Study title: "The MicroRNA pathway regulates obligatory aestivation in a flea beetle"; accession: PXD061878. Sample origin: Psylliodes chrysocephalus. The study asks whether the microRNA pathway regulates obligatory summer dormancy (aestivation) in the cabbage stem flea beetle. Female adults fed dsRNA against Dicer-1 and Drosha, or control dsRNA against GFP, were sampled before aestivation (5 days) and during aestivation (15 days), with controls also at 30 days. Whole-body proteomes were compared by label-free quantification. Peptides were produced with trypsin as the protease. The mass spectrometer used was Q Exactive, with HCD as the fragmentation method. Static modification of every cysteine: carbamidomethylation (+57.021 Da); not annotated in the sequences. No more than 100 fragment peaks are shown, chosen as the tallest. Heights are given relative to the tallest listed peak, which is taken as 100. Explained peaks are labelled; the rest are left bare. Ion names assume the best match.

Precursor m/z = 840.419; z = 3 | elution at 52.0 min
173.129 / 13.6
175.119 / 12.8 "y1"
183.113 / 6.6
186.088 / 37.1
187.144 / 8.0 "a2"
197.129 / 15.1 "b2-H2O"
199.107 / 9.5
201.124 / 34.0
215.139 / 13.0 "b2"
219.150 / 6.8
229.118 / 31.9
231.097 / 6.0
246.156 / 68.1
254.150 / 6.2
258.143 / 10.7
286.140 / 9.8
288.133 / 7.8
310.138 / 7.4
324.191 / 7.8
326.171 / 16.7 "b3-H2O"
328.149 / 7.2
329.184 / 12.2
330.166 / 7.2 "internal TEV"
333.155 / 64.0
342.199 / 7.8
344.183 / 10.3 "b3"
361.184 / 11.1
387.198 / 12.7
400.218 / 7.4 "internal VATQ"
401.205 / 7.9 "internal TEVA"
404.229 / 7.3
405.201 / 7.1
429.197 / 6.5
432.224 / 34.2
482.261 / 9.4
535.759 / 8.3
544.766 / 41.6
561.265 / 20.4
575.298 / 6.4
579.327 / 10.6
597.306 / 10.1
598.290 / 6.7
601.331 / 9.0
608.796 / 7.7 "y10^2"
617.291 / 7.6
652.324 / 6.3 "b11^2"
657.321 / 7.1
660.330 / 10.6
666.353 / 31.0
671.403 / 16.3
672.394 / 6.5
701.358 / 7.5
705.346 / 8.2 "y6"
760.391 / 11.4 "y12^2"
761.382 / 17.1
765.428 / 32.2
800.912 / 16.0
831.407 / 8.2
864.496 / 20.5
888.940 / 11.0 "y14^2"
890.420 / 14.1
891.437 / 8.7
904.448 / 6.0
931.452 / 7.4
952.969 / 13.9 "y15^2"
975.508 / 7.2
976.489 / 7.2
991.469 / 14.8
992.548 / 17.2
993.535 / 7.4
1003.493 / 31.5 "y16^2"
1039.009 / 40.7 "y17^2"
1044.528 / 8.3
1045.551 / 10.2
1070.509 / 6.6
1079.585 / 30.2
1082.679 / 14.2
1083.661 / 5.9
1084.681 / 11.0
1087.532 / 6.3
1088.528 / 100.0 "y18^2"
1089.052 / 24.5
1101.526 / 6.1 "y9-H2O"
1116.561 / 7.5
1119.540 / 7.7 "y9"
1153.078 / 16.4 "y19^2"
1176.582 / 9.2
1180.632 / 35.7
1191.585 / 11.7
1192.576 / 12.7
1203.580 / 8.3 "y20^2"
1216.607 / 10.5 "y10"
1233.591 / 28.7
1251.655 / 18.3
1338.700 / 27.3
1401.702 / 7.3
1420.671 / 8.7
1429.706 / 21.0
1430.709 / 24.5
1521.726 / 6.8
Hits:
1) LTEVATQQEFRPWEVSELSNR | secure
Modified residues: none
Calculated monoisotopic mass: 2518.2452 Da
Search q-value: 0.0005
Source protein: Cytochrome b-c1 complex subunit 2, mitochondrial (PSYICH_LOCUS1411, A0A9P0G6Y1)
Location: 133-153